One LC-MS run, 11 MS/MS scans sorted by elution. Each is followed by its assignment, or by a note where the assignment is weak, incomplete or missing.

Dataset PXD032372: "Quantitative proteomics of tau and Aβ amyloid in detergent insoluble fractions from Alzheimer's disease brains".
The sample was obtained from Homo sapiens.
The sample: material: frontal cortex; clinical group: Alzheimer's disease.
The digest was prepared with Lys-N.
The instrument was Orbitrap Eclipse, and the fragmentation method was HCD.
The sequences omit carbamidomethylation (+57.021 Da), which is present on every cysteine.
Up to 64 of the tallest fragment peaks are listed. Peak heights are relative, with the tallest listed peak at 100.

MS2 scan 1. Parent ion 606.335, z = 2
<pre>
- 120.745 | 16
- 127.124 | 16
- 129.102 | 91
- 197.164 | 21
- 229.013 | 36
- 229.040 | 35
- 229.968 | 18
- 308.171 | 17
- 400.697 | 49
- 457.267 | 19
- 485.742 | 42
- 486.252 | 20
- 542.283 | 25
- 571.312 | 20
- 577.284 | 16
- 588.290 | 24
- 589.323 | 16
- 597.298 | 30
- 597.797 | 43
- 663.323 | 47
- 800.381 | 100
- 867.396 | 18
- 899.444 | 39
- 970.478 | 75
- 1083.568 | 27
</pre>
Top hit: KIAVHCTVRGA - 99%
Protein: Large ribosomal subunit protein uL5 (RPL11, P62913) | Organism: Homo sapiens
Identified fragments: [(308.171, "int AVH"), (400.697, "y7^2"), (485.742, "y9^2"), (542.283, "y10^2"), (663.323, "y6"), (800.381, "y7"), (899.444, "y8"), (970.478, "y9"), (1083.568, "y10")]

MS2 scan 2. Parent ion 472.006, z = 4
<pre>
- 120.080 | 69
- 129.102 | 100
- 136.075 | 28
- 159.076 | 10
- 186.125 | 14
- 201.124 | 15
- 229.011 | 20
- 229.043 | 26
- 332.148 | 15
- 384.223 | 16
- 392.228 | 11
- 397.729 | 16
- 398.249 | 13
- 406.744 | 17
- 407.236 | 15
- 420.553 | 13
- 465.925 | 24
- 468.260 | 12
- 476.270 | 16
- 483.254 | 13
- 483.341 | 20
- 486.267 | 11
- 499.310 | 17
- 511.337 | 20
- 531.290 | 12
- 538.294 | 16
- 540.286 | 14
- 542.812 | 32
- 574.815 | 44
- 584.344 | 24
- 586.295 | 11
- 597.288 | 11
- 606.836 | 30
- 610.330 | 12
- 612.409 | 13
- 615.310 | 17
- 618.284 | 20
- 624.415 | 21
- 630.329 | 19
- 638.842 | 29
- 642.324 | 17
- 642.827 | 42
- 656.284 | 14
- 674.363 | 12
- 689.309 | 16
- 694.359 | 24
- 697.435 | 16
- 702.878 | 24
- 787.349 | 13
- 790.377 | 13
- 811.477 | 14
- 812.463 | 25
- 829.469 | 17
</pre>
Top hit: KTPGPGAQSALRALARSGM[+15.9949] - 90%
Protein: Small ribosomal subunit protein uS11 (RPS14, P62263) | Organism: Homo sapiens
Identified fragments: [(159.076, "y2-CH4SO"), (384.223, "b4"), (531.290, "y10^2"), (538.294, "b6"), (542.812, "y11-CH4SO^2"), (574.815, "y11^2"), (630.329, "y12-NH3^2"), (638.842, "y12^2"), (674.363, "y13^2"), (694.359, "y14-NH3^2"), (702.878, "y14^2")]

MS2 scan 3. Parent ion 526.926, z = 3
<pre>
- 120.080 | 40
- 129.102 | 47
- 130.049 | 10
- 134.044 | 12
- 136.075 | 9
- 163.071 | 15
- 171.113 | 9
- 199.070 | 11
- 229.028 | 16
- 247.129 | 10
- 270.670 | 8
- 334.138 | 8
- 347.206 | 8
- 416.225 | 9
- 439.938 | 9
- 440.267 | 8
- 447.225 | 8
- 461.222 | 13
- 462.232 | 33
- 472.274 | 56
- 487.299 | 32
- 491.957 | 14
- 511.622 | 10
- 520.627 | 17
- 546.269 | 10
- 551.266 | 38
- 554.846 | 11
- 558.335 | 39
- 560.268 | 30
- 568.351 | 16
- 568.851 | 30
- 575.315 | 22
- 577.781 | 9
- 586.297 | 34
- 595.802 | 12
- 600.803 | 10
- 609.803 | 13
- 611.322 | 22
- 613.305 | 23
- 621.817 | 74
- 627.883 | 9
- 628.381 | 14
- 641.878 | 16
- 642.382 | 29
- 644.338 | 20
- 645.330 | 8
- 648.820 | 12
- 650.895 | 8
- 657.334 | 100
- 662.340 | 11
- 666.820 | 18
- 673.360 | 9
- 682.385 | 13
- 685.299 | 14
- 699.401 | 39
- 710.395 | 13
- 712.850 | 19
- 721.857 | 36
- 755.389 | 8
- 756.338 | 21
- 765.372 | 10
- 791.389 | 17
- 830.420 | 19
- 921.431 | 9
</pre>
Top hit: KRNQSFCPTVNLD - 90%
Protein: Large ribosomal subunit protein uL15 (RPL27A, P46776) | Organism: Homo sapiens
Identified fragments: [(120.080, "immonium F"), (134.044, "y1"), (247.129, "y2"), (461.222, "b7^2"), (551.266, "b9-H2O^2"), (560.268, "b9^2"), (600.803, "b10-H2O^2"), (609.803, "b10^2"), (666.820, "b11^2"), (921.431, "b7")]
Looks chimeric with: KFADLSEAANRNNDALRQA [z=4] - b3 347.206, b4 462.232, y4 487.299, y5 558.335, b5 575.315, y6 673.360, b7 791.389

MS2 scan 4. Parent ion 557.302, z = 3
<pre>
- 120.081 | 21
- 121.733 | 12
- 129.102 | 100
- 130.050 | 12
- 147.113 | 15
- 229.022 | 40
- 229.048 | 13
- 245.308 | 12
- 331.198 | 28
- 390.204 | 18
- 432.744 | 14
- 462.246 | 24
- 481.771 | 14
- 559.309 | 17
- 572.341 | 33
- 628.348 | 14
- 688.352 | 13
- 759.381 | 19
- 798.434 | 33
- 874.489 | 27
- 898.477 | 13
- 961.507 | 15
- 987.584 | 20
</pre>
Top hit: KGLSSVPEIAEVEPSK - 90%
Protein: Microtubule-associated protein 2 (MAP2, P11137) | Organism: Homo sapiens
Identified fragments: [(129.102, "y1-H2O"), (147.113, "y1"), (331.198, "y3"), (559.309, "y5"), (572.341, "b6"), (688.352, "y6"), (759.381, "y7"), (798.434, "b8")]

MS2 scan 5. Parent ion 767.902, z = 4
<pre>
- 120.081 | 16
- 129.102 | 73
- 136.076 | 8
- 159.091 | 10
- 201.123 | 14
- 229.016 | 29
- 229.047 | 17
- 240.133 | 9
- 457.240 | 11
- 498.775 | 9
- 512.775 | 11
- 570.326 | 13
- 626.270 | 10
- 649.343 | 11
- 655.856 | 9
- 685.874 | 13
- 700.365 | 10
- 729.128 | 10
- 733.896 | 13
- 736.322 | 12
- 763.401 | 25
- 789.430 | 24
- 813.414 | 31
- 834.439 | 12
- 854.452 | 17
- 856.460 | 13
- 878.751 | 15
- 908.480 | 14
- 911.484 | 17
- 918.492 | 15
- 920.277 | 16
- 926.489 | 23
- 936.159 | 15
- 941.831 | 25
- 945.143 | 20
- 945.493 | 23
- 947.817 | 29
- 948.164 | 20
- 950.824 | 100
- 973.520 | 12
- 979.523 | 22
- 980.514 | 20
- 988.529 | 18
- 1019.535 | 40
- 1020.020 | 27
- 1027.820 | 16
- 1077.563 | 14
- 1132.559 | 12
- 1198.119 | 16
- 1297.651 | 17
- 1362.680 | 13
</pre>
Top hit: KEQALQDLQQQRQLNTDLELRATELS - 90%
Protein: Early endosome antigen 1 (EEA1, Q15075) | Organism: Homo sapiens
Identified fragments: [(201.123, "y2-H2O"), (240.133, "b2-H2O"), (457.240, "b4"), (570.326, "b5"), (733.896, "b12^2"), (763.401, "precursor-H2O^4"), (813.414, "b7"), (854.452, "b14^2"), (908.480, "b8-H2O"), (911.484, "b15^2"), (918.492, "y8"), (926.489, "b8"), (950.824, "b24^3"), (988.529, "b25^3"), (1019.535, "b17^2")]

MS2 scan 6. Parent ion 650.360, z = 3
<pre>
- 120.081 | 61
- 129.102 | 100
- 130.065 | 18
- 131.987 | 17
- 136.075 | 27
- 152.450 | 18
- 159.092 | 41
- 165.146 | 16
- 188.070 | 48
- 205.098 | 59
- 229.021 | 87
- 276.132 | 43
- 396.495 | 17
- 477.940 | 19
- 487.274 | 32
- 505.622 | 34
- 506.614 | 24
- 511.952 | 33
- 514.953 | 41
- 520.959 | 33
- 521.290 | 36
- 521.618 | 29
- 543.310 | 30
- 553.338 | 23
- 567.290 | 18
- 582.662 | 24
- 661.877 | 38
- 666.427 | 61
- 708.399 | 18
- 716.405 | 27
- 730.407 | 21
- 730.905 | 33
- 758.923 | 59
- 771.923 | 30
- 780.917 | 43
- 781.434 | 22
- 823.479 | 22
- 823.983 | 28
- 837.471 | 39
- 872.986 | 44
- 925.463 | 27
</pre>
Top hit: [+42.0106]-AARVLIIGSGGREHTLAW - 90%
Protein: Trifunctional purine biosynthetic protein adenosine-3 (GART, P22102) | Organism: Homo sapiens
Identified fragments: [(159.092, "immonium W"), (205.098, "y1"), (276.132, "y2"), (553.338, "b5"), (661.877, "b13^2"), (666.427, "b6"), (730.407, "b14^2"), (730.905, "b14^2 isotope"), (771.923, "b15-H2O^2"), (837.471, "b16^2"), (872.986, "b17^2")]

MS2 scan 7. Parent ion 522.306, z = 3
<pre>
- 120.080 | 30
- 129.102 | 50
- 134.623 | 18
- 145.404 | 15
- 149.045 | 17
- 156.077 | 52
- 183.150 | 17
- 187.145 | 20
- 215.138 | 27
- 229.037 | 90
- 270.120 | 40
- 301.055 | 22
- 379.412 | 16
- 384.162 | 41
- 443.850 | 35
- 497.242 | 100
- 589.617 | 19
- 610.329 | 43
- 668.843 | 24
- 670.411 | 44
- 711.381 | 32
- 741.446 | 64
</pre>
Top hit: KISIVEALTLLNNH - 99%
Protein: NADH dehydrogenase [ubiquinone] 1 alpha subcomplex assembly factor 4 (NDUFAF4, Q9P032) | Organism: Homo sapiens
Identified fragments: [(156.077, "y1"), (187.145, "int LT-CO"), (215.138, "int LT"), (270.120, "y2"), (384.162, "y3"), (497.242, "y4"), (610.329, "y5"), (670.411, "b6"), (711.381, "y6"), (741.446, "b7")]

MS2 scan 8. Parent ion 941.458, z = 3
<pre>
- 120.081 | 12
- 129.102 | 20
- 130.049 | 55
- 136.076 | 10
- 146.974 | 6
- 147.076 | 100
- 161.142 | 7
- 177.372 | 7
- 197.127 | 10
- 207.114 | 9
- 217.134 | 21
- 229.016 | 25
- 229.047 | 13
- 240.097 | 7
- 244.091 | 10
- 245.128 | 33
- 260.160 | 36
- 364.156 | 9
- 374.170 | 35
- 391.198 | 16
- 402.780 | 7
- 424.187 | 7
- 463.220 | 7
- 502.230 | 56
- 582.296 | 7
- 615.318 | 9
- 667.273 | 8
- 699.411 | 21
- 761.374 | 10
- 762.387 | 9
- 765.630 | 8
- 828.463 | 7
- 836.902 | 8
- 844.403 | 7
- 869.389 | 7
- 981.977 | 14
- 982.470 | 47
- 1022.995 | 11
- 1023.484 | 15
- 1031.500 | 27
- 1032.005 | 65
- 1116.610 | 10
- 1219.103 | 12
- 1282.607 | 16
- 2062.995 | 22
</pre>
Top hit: KKNTLNPYYNESFSFEVPFEQIQ - 90%
Protein: Synaptotagmin-1 (SYT1, P21579) | Organism: Homo sapiens
Identified fragments: [(120.081, "immonium F"), (129.102, "b2^2"), (130.049, "y1-NH3"), (136.076, "immonium Y"), (147.076, "y1"), (260.160, "y2"), (374.170, "int PFE"), (424.187, "int PYY"), (463.220, "int SFEV"), (502.230, "int PFEQ"), (667.273, "int PYYNE"), (699.411, "b6"), (761.374, "y6"), (1022.995, "b17-NH3^2"), (1031.500, "b17^2"), (1032.005, "b17^2 isotope")]

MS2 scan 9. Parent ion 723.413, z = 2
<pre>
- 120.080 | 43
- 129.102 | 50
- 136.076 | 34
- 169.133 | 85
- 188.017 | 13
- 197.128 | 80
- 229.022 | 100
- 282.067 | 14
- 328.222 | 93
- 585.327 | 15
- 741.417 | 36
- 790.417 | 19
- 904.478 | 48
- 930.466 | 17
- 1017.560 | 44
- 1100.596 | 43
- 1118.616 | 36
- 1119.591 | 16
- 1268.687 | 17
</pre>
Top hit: KALEVAEYLTPVL - 90%
Protein: Ubiquitin-like-conjugating enzyme ATG3 (ATG3, Q9NT62) | Organism: Homo sapiens
Identified fragments: [(136.076, "immonium Y"), (169.133, "int PV-CO"), (197.128, "int PV"), (328.222, "y3"), (741.417, "b7"), (904.478, "b8"), (1017.560, "b9"), (1100.596, "b10-H2O"), (1118.616, "b10")]

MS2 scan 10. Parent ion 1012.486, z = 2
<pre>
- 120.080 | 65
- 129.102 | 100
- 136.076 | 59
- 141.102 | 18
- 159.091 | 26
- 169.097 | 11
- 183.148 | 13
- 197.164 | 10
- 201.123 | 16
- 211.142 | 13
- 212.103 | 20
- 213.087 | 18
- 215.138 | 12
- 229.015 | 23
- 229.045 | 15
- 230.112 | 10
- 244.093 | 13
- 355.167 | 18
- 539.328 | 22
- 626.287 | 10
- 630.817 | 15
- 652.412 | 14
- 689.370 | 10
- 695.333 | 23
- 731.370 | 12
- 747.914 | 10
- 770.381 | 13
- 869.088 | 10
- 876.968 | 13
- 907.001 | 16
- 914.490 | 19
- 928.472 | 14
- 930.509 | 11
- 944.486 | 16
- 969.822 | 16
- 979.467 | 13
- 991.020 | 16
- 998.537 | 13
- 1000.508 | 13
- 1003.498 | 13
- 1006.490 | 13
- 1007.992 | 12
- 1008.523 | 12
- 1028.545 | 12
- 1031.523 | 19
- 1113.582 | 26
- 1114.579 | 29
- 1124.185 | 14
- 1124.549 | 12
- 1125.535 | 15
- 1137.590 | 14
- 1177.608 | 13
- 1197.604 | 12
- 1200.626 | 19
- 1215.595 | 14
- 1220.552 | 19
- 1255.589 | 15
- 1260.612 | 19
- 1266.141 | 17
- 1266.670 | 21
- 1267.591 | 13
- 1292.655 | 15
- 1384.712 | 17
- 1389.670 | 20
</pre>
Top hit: KGIIWGEDTLM[+15.9949]EYLENP - 90%
Protein: Cytochrome c (CYCS, P99999) | Organism: Homo sapiens
Identified fragments: [(136.076, "immonium Y"), (159.091, "immonium W"), (169.097, "b2-NH3"), (212.103, "y2-H2O"), (213.087, "y2-NH3"), (230.112, "y2"), (630.817, "b11^2"), (695.333, "b12^2"), (1000.508, "b9"), (1003.498, "precursor-H2O^2"), (1113.582, "b10"), (1114.579, "b10 isotope"), (1125.535, "y9"), (1260.612, "b11"), (1389.670, "b12")]

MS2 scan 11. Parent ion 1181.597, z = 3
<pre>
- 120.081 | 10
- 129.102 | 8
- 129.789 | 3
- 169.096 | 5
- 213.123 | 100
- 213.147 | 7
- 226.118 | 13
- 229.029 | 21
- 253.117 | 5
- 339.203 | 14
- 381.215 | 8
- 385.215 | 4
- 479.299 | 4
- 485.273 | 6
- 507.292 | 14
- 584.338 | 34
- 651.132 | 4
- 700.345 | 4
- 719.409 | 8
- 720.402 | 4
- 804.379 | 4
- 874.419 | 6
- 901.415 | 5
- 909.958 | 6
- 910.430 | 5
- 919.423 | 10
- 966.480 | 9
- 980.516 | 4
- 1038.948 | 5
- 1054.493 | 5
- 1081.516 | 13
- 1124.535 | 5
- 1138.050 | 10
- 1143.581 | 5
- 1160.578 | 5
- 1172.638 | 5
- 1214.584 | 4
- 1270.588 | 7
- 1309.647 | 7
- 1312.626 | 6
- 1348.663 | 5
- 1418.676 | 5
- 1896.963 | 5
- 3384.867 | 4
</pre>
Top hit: KAGEVVPPAMYQFSQYVCQQTGLQIPQLPAPP - 60%
Identified fragments: [(120.081, "b3-H2O^2"), (169.096, "int PA"), (213.123, "y2"), (226.118, "int PQ"), (339.203, "int QIP"), (381.215, "y4"), (485.273, "b5"), (507.292, "int PQLPA"), (584.338, "b6"), (719.409, "y7"), (980.516, "b10"), (1143.581, "b11")]